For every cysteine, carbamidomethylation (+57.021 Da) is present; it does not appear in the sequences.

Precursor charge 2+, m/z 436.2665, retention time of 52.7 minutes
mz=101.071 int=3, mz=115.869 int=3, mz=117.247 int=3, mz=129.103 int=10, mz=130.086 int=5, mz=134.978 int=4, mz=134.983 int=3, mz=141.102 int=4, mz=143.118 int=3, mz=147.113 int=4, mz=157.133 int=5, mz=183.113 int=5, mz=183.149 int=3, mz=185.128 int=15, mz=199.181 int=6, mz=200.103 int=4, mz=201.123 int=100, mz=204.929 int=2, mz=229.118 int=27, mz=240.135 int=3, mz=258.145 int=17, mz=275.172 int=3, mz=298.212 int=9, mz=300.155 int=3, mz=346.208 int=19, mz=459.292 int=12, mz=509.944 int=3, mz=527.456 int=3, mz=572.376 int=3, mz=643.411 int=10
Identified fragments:
147.113 → y1+
275.172 → y2+
346.208 → y3+
459.292 → y4+
572.376 → y5+
643.411 → y6+
229.118 → b2+
300.155 → b3+
129.103 → y1-H2O+
130.086 → y1-NH3+
258.145 → y2-NH3+
201.123 → a2+
157.133 → int. LA-CO
185.128 → int. LA
200.103 → int. AQ
298.212 → int. LAI
101.071 → immonium Q
Proposed peptide: DLAIIAQK (99%)
Modified residues: none
Calculated monoisotopic mass: 870.5175 Da
Protein: Arsenite methyltransferase (As3mt, Q91WU5)
Location: 216-223
Observed mass: 870.518 Da
Order taken from the database: D1-L2

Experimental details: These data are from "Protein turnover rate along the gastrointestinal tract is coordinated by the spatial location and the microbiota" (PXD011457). Sample from Mus musculus. Sample conditions: fraction: SAX fraction pH 11. The protein sample was treated with trypsin for digestion. Ions fragmented via HCD.